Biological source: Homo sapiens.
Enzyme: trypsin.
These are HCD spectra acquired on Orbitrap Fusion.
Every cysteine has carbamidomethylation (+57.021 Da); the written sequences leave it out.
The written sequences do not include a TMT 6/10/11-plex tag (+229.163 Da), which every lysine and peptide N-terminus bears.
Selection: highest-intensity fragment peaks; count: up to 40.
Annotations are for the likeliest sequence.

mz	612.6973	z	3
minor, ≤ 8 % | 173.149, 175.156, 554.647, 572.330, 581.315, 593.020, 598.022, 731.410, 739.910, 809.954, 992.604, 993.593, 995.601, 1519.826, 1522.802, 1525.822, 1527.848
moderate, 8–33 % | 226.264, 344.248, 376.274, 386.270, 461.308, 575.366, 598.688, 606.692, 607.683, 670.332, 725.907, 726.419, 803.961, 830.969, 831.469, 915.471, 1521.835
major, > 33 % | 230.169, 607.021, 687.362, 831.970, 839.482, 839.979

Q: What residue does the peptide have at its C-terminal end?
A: K, that is, lysine.

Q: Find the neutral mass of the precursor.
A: In daltons, 1835.070, from (m/z − 1.00728) × 3.

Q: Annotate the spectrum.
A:
376.274,y1 +K
461.308,y4 2+ +TSK
575.366,y6 2+ +VE
725.907,y9 2+ +GED
386.270,b1 +R
572.330,b3 +GE
687.362,b4 +D
915.471,b6 +VE
670.332,b4-NH3
606.692,precursor-H2O 3+
607.021,precursor-NH3 3+
230.169,cleaved tag

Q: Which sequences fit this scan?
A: RGEDVETSKK
Confidence in the match: high
Other contenders: n/a

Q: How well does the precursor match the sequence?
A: Expected m/z 612.6980; deviation -1.1 ppm.

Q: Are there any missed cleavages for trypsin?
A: 2 skipped, after R1 and K9.

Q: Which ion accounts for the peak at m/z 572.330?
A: You are looking at b3 at m/z 572.330, which corresponds to the first 3 residues (RGE), charge 1+.